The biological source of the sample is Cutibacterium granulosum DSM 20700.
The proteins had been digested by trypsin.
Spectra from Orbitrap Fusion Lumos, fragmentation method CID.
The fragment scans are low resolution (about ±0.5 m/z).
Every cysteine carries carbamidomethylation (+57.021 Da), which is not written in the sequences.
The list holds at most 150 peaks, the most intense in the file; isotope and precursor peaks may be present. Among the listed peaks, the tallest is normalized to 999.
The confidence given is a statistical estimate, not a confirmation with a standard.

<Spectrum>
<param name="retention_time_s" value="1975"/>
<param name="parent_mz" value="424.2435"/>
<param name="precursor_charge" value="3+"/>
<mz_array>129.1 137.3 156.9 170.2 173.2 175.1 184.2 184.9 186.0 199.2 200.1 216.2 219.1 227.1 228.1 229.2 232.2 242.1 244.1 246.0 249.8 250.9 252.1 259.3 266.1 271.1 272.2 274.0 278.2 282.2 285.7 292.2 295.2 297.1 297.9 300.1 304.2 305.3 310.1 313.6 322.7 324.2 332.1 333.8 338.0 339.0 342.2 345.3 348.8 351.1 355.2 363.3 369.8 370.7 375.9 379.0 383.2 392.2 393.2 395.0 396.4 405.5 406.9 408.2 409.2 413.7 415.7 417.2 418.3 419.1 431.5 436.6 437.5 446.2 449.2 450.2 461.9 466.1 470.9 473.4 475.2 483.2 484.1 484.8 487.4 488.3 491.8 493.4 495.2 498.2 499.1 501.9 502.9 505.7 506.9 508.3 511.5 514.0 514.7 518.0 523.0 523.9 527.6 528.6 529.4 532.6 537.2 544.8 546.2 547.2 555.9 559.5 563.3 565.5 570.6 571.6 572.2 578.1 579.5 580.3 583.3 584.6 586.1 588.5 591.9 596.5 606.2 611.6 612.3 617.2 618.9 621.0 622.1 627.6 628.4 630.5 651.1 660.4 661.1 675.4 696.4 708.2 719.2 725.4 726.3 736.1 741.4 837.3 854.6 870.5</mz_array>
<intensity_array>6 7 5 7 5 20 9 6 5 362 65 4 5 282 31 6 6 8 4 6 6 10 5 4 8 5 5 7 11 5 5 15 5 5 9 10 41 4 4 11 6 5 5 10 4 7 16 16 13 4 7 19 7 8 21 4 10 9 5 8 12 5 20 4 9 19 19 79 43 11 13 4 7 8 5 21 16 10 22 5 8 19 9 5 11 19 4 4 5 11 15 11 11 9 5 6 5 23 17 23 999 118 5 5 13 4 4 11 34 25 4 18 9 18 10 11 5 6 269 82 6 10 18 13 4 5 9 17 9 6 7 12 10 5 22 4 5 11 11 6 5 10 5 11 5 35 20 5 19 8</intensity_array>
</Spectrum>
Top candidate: IIDRLNELER
Confidence in the match: 0.99
PTMs: none | Precursor mass error: +3.6 ppm | Precursor neutral mass: 1269.709 Da
Matched peaks: 175.1 [y(1)]; 199.2 [a(2)]; 227.1 [b(2)]; 304.2 [y(2)]; 417.2 [y(3)]; 523.0 [y(8)++]; 546.2 [y(4)]; 579.5 [y(9)++]